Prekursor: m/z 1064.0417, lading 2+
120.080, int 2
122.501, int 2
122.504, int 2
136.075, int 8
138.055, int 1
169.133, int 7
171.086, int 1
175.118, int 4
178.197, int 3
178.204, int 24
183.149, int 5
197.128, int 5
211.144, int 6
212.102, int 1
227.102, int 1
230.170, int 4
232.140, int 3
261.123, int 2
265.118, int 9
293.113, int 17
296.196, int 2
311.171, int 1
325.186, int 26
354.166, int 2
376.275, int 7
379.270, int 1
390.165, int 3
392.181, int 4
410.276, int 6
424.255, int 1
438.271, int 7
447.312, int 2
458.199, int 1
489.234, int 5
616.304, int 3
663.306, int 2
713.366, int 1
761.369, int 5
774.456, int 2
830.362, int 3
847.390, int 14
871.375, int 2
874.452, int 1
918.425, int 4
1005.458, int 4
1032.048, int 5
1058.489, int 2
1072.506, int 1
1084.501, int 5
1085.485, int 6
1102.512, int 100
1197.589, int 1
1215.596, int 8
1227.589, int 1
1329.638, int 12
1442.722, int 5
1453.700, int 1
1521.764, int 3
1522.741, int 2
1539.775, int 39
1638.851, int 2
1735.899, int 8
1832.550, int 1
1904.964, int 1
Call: YEVPVPLNIPSAPSSTNEGR (high, 99%)
PTMs: none
Chemical formula: C93H147N25O32
Theoretical neutral mass: 2126.0644 Da
Precursor mass error: +2.1 ppm
Bond coverage: 14 of 19
Protein: Sucrase-isomaltase, intestinal (Mgam, A0A571BF69)
Measured neutral mass: 2126.069 Da
Residues whose order the peaks leave open: Y1-E2, P13-S14, S15-E18
Peak identities:
mz,ion
175.118,y1
232.140,y2
663.306,y6
847.390,y8
918.425,y9
1005.458,y10
1102.512,y11
1215.596,y12
1329.638,y13
1442.722,y14
1539.775,y15
1638.851,y16
1735.899,y17
293.113,b2
392.181,b3
489.234,b4
458.199,y4-NH3
830.362,y8-NH3
1084.501,y11-H2O
1085.485,y11-NH3
1197.589,y12-H2O
1521.764,y15-H2O
1522.741,y15-NH3
265.118,a2
169.133,internal-VP-CO
183.149,internal-PL-CO
197.128,internal-VP
211.144,internal-PL
296.196,internal-VPV
325.186,internal-PLN
424.255,internal-VPLN
438.271,internal-PLNI
136.075,immonium Y

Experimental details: The biological material was derived from Mus musculus. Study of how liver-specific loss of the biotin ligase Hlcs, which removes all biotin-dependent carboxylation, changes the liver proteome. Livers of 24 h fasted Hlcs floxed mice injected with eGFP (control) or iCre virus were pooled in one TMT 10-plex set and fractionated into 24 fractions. The sample: run type: fraction series; material: liver; genotype: Hlcs floxed; time: 24 h fasted; tmt mix: eGFP-injected control and iCre-injected Hlcs liver knockout; fraction: 19. Protease for the digest: trypsin. Fragment spectra were generated by HCD and measured on Orbitrap Fusion Lumos.